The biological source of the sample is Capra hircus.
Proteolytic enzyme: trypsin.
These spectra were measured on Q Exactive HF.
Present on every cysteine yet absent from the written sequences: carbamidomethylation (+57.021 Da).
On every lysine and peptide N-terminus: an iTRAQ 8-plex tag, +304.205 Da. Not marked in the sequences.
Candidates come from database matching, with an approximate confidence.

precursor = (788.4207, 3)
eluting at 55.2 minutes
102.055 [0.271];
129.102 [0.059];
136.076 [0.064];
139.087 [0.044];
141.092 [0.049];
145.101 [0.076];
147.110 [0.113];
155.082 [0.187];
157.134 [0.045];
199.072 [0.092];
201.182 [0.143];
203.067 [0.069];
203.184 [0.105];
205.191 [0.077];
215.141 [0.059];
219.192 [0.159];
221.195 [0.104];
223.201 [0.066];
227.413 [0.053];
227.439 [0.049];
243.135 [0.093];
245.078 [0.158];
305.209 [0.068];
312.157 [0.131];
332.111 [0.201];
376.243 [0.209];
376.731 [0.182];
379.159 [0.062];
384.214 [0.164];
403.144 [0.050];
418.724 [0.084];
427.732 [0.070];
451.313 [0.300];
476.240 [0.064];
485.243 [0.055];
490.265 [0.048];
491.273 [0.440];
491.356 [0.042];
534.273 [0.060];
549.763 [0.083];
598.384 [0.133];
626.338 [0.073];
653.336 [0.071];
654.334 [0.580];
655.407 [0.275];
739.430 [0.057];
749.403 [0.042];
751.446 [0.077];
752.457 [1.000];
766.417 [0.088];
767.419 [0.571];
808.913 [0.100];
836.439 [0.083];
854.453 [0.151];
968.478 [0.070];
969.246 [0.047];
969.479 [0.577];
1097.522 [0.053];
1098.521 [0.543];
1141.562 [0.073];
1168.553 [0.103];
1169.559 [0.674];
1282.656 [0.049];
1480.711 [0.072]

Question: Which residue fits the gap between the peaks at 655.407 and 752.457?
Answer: The residue matching the gap of 97.050 is proline (P), residue mass 97.053.

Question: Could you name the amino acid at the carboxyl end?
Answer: Lysine, written K.

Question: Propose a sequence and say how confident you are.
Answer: ADYISDEALESLPGFK (0.99)

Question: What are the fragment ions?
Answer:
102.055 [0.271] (immonium E);
129.102 [0.059] (none);
136.076 [0.064] (immonium Y);
139.087 [0.044] (none);
141.092 [0.049] (none);
145.101 [0.076] (none);
147.110 [0.113] (none);
155.082 [0.187] (internal PG);
157.134 [0.045] (none);
199.072 [0.092] (none);
201.182 [0.143] (none);
203.067 [0.069] (internal SD);
203.184 [0.105] (none);
205.191 [0.077] (none);
215.141 [0.059] (none);
219.192 [0.159] (none);
221.195 [0.104] (none);
223.201 [0.066] (none);
227.413 [0.053] (none);
227.439 [0.049] (none);
243.135 [0.093] (internal LE);
245.078 [0.158] (internal DE);
305.209 [0.068] (cleaved tag);
312.157 [0.131] (none);
332.111 [0.201] (none);
376.243 [0.209] (b1);
376.731 [0.182] (y4++);
379.159 [0.062] (none);
384.214 [0.164] (none);
403.144 [0.050] (internal SDEA);
418.724 [0.084] (none);
427.732 [0.070] (none);
451.313 [0.300] (y1);
476.240 [0.064] (none);
485.243 [0.055] (none);
490.265 [0.048] (none);
491.273 [0.440] (b2);
491.356 [0.042] (none);
534.273 [0.060] (none);
549.763 [0.083] (none);
598.384 [0.133] (y2);
626.338 [0.073] (a3);
653.336 [0.071] (none);
654.334 [0.580] (b3);
655.407 [0.275] (y3);
739.430 [0.057] (a4);
749.403 [0.042] (b4-H2O);
751.446 [0.077] (none);
752.457 [1.000] (y4);
766.417 [0.088] (none);
767.419 [0.571] (b4);
808.913 [0.100] (none);
836.439 [0.083] (b5-H2O);
854.453 [0.151] (b5);
968.478 [0.070] (none);
969.246 [0.047] (none);
969.479 [0.577] (b6);
1097.522 [0.053] (none);
1098.521 [0.543] (b7);
1141.562 [0.073] (a8);
1168.553 [0.103] (none);
1169.559 [0.674] (b8);
1282.656 [0.049] (b9);
1480.711 [0.072] (b11-H2O)

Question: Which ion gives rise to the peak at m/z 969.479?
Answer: The peak at m/z 969.479 is b6: the first 6 residues (ADYISD), charge 1+.

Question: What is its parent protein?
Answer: glycerophosphocholine cholinephosphodiesterase (A0A8C2PCN5), residues 36 to 51 (other genes whose proteins hold it: 5).

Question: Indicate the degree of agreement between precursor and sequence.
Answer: Theoretical m/z = 788.4245, thus error = -4.9 ppm.